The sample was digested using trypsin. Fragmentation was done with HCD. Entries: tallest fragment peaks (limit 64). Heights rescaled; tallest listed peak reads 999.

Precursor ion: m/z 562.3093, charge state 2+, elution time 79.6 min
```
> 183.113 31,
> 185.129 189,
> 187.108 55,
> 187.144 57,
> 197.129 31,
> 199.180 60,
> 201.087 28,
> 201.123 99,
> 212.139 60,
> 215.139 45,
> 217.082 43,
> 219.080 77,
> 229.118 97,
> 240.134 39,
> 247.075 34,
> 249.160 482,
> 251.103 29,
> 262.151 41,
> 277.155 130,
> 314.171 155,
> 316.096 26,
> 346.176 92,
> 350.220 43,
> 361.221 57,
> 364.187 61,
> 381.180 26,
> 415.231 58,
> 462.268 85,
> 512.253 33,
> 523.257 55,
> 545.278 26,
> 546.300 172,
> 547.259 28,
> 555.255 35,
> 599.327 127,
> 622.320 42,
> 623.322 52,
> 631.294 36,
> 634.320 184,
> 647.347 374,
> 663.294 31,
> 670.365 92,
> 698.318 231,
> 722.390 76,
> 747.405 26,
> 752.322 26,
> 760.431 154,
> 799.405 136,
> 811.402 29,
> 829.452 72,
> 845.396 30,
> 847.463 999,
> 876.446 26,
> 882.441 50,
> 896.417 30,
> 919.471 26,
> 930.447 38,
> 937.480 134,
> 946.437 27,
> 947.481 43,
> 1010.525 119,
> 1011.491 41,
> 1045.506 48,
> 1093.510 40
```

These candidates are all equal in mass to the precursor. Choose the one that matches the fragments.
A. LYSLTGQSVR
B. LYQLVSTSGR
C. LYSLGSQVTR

A, namely LYSLTGQSVR.

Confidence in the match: 99%
Explained peaks: 361.221 [y3]; 546.300 [y5]; 647.347 [y6]; 760.431 [y7]; 847.463 [y8]; 1010.525 [y9]; 277.155 [b2]; 364.187 [b3]; 829.452 [y8-H2O]; 415.231 [y8-H2O++]; 346.176 [b3-H2O]; 249.160 [a2]; 183.113 [int(SL-H2O)]; 187.108 [int(SV)]; 187.144 [int(LT-CO)]; 197.129 [int(LT-H2O)]; 201.123 [int(SL)]; 215.139 [int(LT)]; 251.103 [int(YS)]
Likely co-fragmented peptide: IDMSEYM(ox)EAHTVSR (3+, m/z 562.25): 229.118 [b2]; 262.151 [y2]; 462.268 [y4]; 599.327 [y5]; 670.365 [y6]; 799.405 [y7]; 946.437 [y8]